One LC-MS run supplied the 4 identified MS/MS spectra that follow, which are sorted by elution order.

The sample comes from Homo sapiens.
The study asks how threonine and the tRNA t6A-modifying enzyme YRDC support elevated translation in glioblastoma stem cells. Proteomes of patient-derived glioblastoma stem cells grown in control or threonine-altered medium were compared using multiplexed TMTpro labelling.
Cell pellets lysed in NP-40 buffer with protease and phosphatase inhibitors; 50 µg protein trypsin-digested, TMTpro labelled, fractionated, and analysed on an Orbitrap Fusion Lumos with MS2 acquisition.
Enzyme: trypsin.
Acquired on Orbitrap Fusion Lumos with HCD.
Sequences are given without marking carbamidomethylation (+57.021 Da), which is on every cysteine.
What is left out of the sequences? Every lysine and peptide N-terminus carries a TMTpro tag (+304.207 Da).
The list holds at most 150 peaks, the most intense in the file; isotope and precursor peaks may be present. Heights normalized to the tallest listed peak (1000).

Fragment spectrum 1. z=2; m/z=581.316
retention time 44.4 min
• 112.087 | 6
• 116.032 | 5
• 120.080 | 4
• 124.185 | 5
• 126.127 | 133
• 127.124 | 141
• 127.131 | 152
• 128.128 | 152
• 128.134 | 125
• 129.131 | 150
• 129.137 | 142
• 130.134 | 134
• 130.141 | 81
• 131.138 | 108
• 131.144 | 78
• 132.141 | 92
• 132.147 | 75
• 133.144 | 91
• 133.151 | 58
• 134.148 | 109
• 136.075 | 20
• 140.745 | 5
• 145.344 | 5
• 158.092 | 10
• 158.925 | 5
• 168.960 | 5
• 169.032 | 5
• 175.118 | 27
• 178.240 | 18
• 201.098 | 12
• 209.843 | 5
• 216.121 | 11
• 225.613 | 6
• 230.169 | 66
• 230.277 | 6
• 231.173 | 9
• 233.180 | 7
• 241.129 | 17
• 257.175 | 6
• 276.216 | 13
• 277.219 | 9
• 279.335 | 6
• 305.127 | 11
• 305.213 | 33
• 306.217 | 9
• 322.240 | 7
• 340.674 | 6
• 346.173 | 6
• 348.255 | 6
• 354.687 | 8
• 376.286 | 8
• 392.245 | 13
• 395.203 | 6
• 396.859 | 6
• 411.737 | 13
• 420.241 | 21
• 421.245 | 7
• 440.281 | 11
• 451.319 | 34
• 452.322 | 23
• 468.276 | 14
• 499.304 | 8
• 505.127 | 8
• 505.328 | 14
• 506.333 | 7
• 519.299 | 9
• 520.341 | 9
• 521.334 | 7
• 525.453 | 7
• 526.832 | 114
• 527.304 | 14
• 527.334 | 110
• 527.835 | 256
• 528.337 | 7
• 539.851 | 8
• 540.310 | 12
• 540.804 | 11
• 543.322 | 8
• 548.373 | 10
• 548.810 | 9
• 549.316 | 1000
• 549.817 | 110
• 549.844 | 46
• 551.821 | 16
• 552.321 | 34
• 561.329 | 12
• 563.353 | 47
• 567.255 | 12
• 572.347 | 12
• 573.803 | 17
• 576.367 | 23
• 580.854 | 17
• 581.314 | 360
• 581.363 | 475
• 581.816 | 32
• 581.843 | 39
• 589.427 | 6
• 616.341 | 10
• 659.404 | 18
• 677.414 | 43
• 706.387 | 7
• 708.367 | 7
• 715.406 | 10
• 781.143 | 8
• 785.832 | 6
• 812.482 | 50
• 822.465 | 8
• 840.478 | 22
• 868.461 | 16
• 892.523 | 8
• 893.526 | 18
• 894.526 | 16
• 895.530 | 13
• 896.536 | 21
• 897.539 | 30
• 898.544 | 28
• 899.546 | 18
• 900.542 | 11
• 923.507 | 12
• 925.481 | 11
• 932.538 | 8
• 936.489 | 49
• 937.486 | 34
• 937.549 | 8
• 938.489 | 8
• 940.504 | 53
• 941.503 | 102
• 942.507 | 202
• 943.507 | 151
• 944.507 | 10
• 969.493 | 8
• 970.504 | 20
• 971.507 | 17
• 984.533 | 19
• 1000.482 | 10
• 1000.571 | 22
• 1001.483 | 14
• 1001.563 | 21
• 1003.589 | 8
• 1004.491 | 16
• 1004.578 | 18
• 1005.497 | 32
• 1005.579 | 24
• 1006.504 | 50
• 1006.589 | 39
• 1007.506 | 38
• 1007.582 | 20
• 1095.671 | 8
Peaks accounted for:
y(1): 175.118
b(1): 392.245
b(2): 505.328
b(3): 576.367
b(4): 677.414
b(5): 840.478
y(1)-NH3: 158.092
y(2)-NH3: 305.127
y(6)-CH4SO: 706.387
b(4)-H2O: 659.404
b(5)-H2O: 822.465
b(6)-CH4SO: 923.507
b(6)-H2O: 969.493
a(3): 548.373
a(5): 812.482
precursor-CH4SO++: 549.316
precursor++: 581.314
imm. R-NH3: 112.087
imm. Y: 136.075
tag ion: 305.213
reporter ion: 126.127
reporter ion: 127.124
reporter ion: 127.131
reporter ion: 128.128
reporter ion: 128.134
reporter ion: 129.131
reporter ion: 129.137
reporter ion: 130.134
reporter ion: 130.141
reporter ion: 131.138
reporter ion: 131.144
reporter ion: 132.141
reporter ion: 132.147
reporter ion: 133.144
reporter ion: 133.151
reporter ion: 134.148
tag ion isotope: 306.217
b(2) isotope: 506.333
precursor-CH4SO++ isotope: 549.817
precursor++ isotope: 581.816
Putative peptide: SLATYM[Oxidation]R, probability 90%
Chemical formula: C44[13C]7H85N11[15N]2O15S
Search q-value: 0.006

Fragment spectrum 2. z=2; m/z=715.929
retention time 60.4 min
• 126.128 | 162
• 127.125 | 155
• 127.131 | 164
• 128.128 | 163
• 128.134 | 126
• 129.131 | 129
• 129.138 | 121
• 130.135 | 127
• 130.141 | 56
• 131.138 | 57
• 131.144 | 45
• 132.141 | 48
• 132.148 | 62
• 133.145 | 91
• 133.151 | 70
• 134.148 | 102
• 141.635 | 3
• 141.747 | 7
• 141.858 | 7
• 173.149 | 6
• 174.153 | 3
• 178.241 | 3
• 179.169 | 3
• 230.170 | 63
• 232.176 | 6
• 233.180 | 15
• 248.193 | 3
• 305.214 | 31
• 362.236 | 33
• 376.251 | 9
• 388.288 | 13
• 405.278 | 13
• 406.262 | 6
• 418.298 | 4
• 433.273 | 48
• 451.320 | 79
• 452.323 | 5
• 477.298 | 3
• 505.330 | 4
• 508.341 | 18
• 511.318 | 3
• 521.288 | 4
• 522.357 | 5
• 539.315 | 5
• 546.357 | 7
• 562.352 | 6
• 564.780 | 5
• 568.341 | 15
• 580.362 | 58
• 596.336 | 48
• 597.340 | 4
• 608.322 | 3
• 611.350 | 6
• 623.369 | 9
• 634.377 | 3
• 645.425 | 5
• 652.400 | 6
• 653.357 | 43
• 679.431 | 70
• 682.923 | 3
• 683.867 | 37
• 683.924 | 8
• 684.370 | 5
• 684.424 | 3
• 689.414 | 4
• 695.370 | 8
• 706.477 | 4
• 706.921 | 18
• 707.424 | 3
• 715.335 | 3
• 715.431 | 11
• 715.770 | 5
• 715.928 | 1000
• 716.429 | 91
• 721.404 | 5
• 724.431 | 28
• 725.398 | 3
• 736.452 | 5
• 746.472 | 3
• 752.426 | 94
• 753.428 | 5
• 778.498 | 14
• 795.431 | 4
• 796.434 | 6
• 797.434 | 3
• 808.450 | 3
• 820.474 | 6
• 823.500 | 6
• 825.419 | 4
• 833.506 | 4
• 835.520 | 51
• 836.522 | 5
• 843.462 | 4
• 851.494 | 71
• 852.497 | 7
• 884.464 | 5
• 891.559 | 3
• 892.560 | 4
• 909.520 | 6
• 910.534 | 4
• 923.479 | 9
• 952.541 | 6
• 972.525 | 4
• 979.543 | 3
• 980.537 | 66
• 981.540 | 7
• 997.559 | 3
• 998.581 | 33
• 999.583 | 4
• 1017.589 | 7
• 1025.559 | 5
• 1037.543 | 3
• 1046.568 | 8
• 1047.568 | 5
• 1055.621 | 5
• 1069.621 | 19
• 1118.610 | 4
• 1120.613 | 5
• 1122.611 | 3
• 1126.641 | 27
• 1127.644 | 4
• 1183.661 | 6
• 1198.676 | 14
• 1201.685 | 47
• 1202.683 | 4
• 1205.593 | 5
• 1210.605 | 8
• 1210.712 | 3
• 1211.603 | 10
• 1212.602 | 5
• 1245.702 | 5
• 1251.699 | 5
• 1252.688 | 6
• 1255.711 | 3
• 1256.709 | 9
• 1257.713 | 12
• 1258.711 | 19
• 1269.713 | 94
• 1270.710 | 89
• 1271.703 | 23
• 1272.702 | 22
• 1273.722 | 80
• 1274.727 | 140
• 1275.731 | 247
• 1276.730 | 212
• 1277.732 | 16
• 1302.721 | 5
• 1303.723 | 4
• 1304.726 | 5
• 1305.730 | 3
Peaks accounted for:
y(1): 451.320
y(2): 580.362
y(3): 679.431
y(4): 778.498
y(5): 835.520
y(6): 998.581
y(7): 1069.621
b(1): 362.236
b(2): 433.273
b(3): 596.336
b(4): 653.357
b(5): 752.426
b(6): 851.494
b(7): 980.537
y(2)-H2O: 562.352
a(2): 405.278
a(3): 568.341
a(5): 724.431
a(6): 823.500
a(7): 952.541
precursor-H2O++: 706.921
precursor++: 715.928
tag ion: 305.214
reporter ion: 126.128
reporter ion: 127.125
reporter ion: 127.131
reporter ion: 128.128
reporter ion: 128.134
reporter ion: 129.131
reporter ion: 129.138
reporter ion: 130.135
reporter ion: 130.141
reporter ion: 131.138
reporter ion: 131.144
reporter ion: 132.141
reporter ion: 132.148
reporter ion: 133.145
reporter ion: 133.151
reporter ion: 134.148
y(1) isotope: 452.323
b(3) isotope: 597.340
precursor-H2O++ isotope: 707.424
precursor++ isotope: 716.429
b(5) isotope: 753.428
y(5) isotope: 836.522
b(6) isotope: 852.497
b(7) isotope: 981.540
y(6) isotope: 999.583
Putative peptide: GAYGVVEK, probability 99%
Chemical formula: C53[13C]14H109N11[15N]4O18
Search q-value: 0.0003

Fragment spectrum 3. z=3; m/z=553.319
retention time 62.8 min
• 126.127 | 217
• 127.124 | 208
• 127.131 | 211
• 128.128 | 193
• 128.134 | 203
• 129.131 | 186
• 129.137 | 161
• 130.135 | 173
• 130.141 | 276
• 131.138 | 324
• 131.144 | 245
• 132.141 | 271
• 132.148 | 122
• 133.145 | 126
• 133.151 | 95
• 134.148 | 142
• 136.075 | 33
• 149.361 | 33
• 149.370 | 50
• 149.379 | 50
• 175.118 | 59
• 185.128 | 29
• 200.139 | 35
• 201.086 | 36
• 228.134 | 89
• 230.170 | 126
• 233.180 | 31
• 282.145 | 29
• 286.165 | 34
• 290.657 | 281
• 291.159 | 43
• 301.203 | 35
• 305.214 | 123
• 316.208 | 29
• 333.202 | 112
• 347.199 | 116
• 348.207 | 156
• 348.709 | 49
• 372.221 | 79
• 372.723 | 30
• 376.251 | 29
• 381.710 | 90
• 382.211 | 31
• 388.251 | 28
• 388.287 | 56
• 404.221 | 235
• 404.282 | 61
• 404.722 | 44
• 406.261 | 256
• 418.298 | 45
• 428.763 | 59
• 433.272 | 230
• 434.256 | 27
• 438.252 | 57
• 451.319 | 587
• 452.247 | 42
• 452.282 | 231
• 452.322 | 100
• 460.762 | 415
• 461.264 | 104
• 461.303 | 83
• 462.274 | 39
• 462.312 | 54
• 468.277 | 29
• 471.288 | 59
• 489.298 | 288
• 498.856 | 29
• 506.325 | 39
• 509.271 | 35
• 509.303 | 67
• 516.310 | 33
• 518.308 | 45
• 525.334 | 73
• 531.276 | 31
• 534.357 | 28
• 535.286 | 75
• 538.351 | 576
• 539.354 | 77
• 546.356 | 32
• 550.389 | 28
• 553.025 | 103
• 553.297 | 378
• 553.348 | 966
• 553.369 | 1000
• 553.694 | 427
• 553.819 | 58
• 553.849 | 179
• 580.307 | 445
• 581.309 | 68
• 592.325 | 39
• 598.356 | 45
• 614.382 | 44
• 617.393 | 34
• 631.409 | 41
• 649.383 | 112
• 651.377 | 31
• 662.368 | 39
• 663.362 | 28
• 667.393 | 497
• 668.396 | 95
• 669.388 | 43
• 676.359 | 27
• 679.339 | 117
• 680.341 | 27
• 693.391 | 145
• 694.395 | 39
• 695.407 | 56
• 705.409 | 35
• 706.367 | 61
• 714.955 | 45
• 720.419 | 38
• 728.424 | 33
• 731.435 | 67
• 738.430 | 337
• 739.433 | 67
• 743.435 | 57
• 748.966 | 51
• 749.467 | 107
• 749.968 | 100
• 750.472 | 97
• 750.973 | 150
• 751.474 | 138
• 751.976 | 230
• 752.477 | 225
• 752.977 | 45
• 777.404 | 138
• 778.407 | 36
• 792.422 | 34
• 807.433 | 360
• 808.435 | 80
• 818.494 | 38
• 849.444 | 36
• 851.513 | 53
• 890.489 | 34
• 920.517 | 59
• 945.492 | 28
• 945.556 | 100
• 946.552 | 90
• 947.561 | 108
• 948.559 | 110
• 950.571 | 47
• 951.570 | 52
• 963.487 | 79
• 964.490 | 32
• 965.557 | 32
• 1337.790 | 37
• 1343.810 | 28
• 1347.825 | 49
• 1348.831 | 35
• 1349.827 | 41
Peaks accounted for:
y(1): 451.319
y(2): 538.351
y(3): 667.393
y(4): 738.430
y(5): 851.513
y(6): 965.557
b(1): 433.272
b(2): 580.307
b(3): 693.391
b(4): 807.433
b(5): 920.517
y(3)-H2O: 649.383
y(4)-H2O: 720.419
b(2)-CH4SO: 516.310
b(3)-NH3: 676.359
b(4)-CH4SO: 743.435
tag ion: 305.214
reporter ion: 126.127
reporter ion: 127.124
reporter ion: 127.131
reporter ion: 128.128
reporter ion: 128.134
reporter ion: 129.131
reporter ion: 129.137
reporter ion: 130.135
reporter ion: 130.141
reporter ion: 131.138
reporter ion: 131.144
reporter ion: 132.141
reporter ion: 132.148
reporter ion: 133.145
reporter ion: 133.151
reporter ion: 134.148
y(1) isotope: 452.322
y(2) isotope: 539.354
b(2) isotope: 581.309
y(3) isotope: 668.396
b(3) isotope: 694.395
y(4) isotope: 739.433
b(4) isotope: 808.435
Putative peptide: QM[Oxidation]INLAESK, probability 99%
Chemical formula: C59[13C]14H126N14[15N]4O22S
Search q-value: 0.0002

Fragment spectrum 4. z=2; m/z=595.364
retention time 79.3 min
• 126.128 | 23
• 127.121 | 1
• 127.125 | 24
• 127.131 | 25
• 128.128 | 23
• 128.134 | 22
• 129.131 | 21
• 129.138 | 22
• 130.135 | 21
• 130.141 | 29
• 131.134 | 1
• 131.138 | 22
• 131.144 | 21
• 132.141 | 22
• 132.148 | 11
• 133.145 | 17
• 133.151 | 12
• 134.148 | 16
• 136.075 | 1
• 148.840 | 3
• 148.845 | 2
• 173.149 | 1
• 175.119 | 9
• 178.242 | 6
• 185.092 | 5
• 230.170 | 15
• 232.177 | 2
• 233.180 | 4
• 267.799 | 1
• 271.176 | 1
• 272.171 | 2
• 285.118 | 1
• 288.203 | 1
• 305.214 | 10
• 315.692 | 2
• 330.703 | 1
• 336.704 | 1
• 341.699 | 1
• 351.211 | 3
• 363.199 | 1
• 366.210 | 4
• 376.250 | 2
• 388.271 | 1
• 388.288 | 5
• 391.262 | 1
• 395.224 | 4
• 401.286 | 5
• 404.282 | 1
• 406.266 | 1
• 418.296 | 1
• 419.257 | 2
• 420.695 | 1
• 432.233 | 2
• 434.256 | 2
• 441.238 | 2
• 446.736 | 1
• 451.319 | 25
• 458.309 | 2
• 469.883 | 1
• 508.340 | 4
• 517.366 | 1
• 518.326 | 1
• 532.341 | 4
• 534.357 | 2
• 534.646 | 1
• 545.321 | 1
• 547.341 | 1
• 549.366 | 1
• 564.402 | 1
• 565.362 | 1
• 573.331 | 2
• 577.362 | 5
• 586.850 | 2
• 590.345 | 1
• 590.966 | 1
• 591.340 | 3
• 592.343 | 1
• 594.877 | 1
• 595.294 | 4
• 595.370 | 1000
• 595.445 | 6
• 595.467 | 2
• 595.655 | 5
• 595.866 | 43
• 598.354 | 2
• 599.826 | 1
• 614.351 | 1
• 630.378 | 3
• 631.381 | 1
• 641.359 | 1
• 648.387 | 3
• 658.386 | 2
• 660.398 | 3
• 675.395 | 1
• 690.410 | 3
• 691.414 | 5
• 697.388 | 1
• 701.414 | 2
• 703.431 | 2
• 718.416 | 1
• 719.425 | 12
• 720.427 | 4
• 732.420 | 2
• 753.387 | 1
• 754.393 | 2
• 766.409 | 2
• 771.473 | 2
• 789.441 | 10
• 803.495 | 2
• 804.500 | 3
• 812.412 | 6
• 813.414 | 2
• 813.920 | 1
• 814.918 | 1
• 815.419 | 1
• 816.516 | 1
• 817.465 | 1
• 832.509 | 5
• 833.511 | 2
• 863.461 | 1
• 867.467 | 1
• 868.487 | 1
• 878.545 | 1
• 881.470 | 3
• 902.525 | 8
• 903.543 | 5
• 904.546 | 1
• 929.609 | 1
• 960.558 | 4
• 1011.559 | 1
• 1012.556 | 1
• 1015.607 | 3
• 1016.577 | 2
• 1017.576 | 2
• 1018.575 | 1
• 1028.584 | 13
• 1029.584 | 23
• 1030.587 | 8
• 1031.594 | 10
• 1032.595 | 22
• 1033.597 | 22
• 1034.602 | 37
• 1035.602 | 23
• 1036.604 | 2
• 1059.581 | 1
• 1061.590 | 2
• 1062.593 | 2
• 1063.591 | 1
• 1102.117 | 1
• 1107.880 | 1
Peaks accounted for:
y(1): 175.119
y(2): 288.203
y(3): 401.286
y(5): 658.386
y(6): 771.473
b(1): 419.257
b(2): 532.341
b(3): 660.398
b(4): 789.441
b(5): 902.525
b(6): 1015.607
y(2)-NH3: 271.176
y(5)-NH3: 641.359
a(1): 391.262
precursor-NH3++: 586.850
tag ion: 305.214
reporter ion: 126.128
reporter ion: 127.121
reporter ion: 127.125
reporter ion: 127.131
reporter ion: 128.128
reporter ion: 128.134
reporter ion: 129.131
reporter ion: 129.138
reporter ion: 130.135
reporter ion: 130.141
reporter ion: 131.134
reporter ion: 131.138
reporter ion: 131.144
reporter ion: 132.141
reporter ion: 132.148
reporter ion: 133.145
reporter ion: 133.151
reporter ion: 134.148
Putative peptide: NIQELLR, probability 85%
Chemical formula: C46[13C]7H93N13[15N]2O15
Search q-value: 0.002
Another precursor seems to contribute: EITALAPSTM[Oxidation]K, charge 3, m/z 596.01; its peaks: y(1) 451.319, b(2) 547.341, y(2) 598.354, b(3) 648.387, b(4) 719.425, b(5) 832.509, b(6) 903.543